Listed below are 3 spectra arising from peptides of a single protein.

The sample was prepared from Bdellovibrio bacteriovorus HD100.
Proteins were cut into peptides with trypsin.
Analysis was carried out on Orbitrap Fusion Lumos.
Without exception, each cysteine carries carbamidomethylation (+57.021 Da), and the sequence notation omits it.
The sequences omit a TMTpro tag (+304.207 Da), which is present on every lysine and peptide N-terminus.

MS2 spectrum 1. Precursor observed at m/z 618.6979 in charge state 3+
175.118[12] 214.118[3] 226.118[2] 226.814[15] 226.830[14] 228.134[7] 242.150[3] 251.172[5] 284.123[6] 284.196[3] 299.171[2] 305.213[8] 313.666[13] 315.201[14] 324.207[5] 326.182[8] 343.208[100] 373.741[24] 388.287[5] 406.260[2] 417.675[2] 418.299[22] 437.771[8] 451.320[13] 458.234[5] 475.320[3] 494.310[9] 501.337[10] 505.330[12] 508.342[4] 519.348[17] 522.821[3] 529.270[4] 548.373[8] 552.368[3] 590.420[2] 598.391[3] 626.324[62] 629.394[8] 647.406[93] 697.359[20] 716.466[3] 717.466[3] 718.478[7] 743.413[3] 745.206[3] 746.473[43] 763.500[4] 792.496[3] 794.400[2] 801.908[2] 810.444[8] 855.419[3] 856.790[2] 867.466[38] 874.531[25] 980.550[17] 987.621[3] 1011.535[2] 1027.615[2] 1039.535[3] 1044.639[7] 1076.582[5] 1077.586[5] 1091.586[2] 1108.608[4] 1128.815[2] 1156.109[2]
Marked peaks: y3 = 343.21, b3 = 647.41, y6 = 626.32, b4 = 746.47, y9 = 867.47, b5 = 874.53, b1 = 418.30, y7 = 697.36, b2 = 519.35, y10 = 980.55, y6++ = 313.67, y1 = 175.12, b2-H2O = 501.34, b3-H2O = 629.39, y8 = 810.44, y3-NH3 = 326.18, whole tag = 305.21, b7 = 1044.64, QV internal = 228.13, a4 = 718.48, PAD internal = 284.12, y4 = 458.23, y11 = 1108.61, y5 = 529.27, QL internal = 242.15, b6 = 987.62, LGL internal = 284.20, b7-NH3 = 1027.62, QLG internal = 299.17, y11-NH3 = 1091.59
Top hit: LTQVQLGLAPADPAR
Est. probability: 0.99
Alternatives: n/a

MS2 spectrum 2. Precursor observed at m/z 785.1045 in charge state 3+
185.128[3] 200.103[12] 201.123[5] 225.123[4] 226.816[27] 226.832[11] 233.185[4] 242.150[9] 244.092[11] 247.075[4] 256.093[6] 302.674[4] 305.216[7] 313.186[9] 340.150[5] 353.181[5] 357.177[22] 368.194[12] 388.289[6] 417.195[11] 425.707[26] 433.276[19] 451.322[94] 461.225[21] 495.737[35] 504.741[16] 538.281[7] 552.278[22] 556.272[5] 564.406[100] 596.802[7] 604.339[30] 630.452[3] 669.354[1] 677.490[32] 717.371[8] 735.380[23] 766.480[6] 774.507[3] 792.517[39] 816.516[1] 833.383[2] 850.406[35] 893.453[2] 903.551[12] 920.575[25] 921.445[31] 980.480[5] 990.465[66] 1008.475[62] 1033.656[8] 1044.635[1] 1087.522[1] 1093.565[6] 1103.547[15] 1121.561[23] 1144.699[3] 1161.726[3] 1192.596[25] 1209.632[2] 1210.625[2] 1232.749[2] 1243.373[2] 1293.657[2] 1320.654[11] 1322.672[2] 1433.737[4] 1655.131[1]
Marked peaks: y2 = 564.41, y1 = 451.32, b7-H2O = 990.47, b7 = 1008.48, y4 = 792.52, b5 = 850.41, y3 = 677.49, b6 = 921.45, b3 = 604.34, y5 = 920.58, b9 = 1192.60, b8 = 1121.56, b4 = 735.38, LQD internal = 357.18, b1 = 433.28, b8-H2O = 1103.55, AQ internal = 200.10, y5-NH3 = 903.55, QD internal = 244.09, b10 = 1320.65, IAQ internal = 313.19, QL internal = 242.15, y6 = 1033.66, b4-H2O = 717.37, whole tag = 305.22, a8 = 1093.57, a7 = 980.48, SI internal = 201.12, MD internal = 247.08, b11 = 1433.74, IA internal = 185.13, y4-H2O = 774.51, y7 = 1161.73, y7-NH3 = 1144.70, b5-NH3 = 833.38, y8 = 1232.75, a6 = 893.45
Top hit: QGNMDASIAQLQDILK
Est. probability: 0.99
Alternatives: n/a

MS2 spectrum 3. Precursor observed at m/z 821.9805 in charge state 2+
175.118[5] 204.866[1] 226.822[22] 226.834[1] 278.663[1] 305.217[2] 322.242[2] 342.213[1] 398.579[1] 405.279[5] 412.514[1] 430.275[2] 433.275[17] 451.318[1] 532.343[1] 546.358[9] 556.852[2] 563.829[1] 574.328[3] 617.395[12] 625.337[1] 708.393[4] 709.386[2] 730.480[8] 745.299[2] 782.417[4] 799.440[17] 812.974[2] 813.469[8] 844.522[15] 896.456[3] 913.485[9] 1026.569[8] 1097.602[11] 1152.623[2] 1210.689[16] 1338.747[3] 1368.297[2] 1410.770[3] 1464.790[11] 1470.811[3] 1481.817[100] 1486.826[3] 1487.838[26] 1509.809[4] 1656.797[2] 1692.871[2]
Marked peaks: b1 = 433.28, y8 = 799.44, y12 = 1210.69, b5 = 844.52, b3 = 617.40, y11 = 1097.60, y9 = 913.49, b2 = 546.36, b4 = 730.48, parent-NH3++ = 813.47, y10 = 1026.57, a1 = 405.28, y1 = 175.12, y8-NH3 = 782.42, y6 = 574.33, y9-NH3 = 896.46, b11-NH3 = 1338.75, parent-H2O++ = 812.97, whole tag = 305.22, y4 = 430.28, y6-H2O++ = 278.66, y3-NH3 = 342.21
Top hit: QLALNPQGSAAIR
Est. probability: 0.99
Alternatives: n/a

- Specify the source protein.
  Adventurous gliding motility protein U (Bd2374, Q6MKL4).

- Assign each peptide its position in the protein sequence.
  LTQVQLGLAPADPAR (34-48), QGNMDASIAQLQDILK (193-208), QLALNPQGSAAIR (493-505).

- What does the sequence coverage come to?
  covered=44; length=996 residues; coverage=4%